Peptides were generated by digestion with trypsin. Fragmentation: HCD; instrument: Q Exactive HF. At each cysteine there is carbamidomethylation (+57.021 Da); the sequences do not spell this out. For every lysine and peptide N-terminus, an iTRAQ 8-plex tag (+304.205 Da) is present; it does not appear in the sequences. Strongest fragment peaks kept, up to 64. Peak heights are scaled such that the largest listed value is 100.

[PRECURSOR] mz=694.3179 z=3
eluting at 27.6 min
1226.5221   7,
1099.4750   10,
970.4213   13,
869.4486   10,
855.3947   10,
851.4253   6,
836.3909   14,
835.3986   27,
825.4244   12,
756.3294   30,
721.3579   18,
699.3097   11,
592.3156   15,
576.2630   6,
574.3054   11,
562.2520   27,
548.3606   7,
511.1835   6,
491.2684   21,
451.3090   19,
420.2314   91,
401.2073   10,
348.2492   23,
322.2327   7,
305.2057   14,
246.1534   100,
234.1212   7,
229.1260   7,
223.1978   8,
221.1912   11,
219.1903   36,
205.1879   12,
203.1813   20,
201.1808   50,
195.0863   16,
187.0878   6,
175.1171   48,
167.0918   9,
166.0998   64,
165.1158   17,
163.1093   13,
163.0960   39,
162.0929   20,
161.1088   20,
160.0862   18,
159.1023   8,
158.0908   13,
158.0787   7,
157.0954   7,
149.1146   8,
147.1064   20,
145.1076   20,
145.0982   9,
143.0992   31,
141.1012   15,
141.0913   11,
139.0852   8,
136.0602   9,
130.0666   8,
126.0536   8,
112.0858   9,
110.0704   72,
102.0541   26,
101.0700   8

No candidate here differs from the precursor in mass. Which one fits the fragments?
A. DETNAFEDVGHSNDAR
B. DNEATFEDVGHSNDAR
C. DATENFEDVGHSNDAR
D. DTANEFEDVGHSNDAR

C (DATENFEDVGHSNDAR). Count of matched b and y ions: 10 for A, 10 for B, 13 for C and 11 for D.

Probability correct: 99%
Interpreted peaks:
175.1171: y1
246.1534: y2
562.2520: y5
699.3097: y6
756.3294: y7
855.3947: y8
970.4213: y9
1099.4750: y10
420.2314: b1
491.2684: b2
592.3156: b3
721.3579: b4
835.3986: b5
1226.5221: b8
158.0908: y1-17
229.1260: y2-17
574.3054: b3-18
157.0954: int(VG)
167.0918: int(GH-28)
195.0863: int(GH)
102.0541: immonium E
110.0704: immonium H
112.0858: immonium R-17